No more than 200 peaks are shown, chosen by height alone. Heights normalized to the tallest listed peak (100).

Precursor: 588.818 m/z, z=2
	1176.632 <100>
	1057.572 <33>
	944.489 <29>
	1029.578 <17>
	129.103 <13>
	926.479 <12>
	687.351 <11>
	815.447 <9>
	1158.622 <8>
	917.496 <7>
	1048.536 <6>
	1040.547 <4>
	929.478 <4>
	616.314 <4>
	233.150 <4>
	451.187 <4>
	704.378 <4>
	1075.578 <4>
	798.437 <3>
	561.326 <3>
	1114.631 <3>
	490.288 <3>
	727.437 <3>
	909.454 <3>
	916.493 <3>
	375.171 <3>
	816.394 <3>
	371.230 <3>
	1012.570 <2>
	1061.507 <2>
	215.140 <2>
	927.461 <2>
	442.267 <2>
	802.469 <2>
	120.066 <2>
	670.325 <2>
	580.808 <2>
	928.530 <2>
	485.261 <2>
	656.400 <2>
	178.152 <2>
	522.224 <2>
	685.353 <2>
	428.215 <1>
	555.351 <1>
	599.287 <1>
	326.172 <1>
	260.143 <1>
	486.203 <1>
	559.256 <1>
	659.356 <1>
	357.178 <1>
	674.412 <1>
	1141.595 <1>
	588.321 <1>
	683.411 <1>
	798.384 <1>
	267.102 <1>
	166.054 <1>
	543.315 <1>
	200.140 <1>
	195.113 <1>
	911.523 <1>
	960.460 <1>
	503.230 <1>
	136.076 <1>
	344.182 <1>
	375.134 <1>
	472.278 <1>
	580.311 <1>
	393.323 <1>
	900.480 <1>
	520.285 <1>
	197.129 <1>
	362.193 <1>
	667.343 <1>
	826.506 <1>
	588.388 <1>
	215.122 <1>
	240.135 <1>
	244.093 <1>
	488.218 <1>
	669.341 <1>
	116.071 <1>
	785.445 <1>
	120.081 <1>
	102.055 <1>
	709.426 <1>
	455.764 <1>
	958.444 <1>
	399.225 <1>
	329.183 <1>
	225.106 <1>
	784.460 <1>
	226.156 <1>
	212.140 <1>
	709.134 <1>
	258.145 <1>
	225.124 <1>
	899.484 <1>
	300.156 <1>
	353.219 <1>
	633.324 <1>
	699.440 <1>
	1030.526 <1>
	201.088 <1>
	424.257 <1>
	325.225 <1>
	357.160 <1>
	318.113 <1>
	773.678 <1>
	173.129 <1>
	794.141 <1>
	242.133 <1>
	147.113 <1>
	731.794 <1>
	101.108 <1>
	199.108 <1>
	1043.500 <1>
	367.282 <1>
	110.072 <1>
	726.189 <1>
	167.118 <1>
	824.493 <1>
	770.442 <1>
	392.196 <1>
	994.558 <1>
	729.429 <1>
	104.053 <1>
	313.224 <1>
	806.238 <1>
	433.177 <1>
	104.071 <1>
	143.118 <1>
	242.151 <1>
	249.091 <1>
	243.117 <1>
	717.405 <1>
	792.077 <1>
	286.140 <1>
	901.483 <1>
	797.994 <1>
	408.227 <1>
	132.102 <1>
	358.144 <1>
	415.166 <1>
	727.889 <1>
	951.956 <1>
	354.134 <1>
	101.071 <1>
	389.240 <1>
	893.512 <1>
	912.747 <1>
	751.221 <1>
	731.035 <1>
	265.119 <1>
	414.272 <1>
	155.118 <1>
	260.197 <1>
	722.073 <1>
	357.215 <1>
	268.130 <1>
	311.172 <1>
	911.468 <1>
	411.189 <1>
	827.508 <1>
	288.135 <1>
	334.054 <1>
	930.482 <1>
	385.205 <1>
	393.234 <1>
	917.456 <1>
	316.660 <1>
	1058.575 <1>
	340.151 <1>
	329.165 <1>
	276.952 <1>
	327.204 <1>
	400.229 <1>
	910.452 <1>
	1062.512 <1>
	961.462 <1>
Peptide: KMDQLAKELT
P(correct): 0.99
Modified residues: none | Molecular formula: C50H89N13O17S | Calculated mass: 1175.6220 Da | Intensity explained: 73% | Order not shown by the fragments: none
Matched peaks: y1 +T 120.07 | y2 +L 233.15 | y3 +E 362.19 | y4 +K 490.29 | y5 +A 561.33 | y6 +L 674.41 | y7 +Q 802.47 | y8 +D 917.50 | y9 +M 1048.54 | b2 +KM 260.14 | b3 +D 375.17 | b4 +Q 503.23 | b5 +L 616.31 | b6 +A 687.35 | b6^2 344.18 | b7 +K 815.45 | b7^2 408.23 | b8 +E 944.49 | b9 +L 1057.57 | y1-18 102.06 | y2-18 215.14 | y4-18 472.28 | y5-18 543.32 | y6-18 656.40 | y7-18 784.46 | y7-17 785.45 | y8-18 899.48 | y9-18 1030.53 | b2-18 242.13 | b2-17 243.12 | b3-18 357.16 | b3-17 358.14 | b4-17 486.20 | b5-17 599.29 | b6-18 669.34 | b6-17 670.33 | b7-18^2 399.23 | b8-18 926.48 | b8-17 927.46 | b9-17 1040.55 | b9-18^2 520.29 | a1 101.11 | a5 588.32 | a6 659.36 | a8 916.49 | a9 1029.58 | p-17^2 580.31 | p 1176.63 | internal-AK 200.14 | internal-KE-18 240.14 | internal-QL 242.15 | internal-DQ 244.09 | internal-KE 258.15 | internal-AKE-18 311.17 | internal-LAK 313.22 | internal-AKE 329.18 | internal-KEL-18 353.22 | internal-DQL 357.18 | internal-KEL 371.23 | internal-MDQ 375.13 | internal-DQLA 428.22 | internal-LAKE 442.27 | internal-MDQL 488.22 | imm(Q) 101.07 | imm(M) 104.05 | b9 iso1 1058.58

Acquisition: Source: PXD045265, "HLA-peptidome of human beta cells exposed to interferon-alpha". This one is from Homo sapiens. Sample details: strain: ECN90 beta-cell line; material: pancreatic beta cells; treatment: interferon-alpha; fraction: odd HPLC fractions pool. No digest: the peptides were measured without adding a protease. Mass spectrometer used: Q Exactive HF.